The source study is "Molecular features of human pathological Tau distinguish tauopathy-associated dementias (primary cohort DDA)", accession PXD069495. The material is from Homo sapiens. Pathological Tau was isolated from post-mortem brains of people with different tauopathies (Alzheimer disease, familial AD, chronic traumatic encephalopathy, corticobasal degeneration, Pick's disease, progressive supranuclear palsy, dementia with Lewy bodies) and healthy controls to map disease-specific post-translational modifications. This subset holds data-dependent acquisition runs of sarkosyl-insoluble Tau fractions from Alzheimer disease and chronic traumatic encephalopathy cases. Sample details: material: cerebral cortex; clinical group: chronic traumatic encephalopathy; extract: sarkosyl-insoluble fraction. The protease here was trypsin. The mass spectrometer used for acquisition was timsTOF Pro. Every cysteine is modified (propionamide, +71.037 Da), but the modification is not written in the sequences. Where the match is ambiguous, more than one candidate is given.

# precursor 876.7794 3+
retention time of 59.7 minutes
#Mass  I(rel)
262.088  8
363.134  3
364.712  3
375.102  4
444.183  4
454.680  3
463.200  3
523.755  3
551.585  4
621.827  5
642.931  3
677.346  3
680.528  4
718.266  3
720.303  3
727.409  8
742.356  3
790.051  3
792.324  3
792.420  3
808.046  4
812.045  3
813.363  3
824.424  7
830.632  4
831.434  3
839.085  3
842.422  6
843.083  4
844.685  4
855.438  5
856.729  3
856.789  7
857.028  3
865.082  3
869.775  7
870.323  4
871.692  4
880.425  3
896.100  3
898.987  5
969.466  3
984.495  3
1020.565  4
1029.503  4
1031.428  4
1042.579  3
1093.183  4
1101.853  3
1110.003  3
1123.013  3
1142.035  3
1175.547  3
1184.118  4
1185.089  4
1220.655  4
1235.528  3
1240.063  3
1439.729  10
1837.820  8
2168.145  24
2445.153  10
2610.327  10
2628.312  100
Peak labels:
2628.312: p
262.088: b2
727.409: y6
842.422: y16(2+)
898.987: y17(2+)
1029.503: b9-17
444.183: b4-18
1184.118: y22(2+)
363.134: b3
Sequence: NM[Oxidation]TVEQLLTGSPTSPTVEPEKPTR
Match confidence: 0.60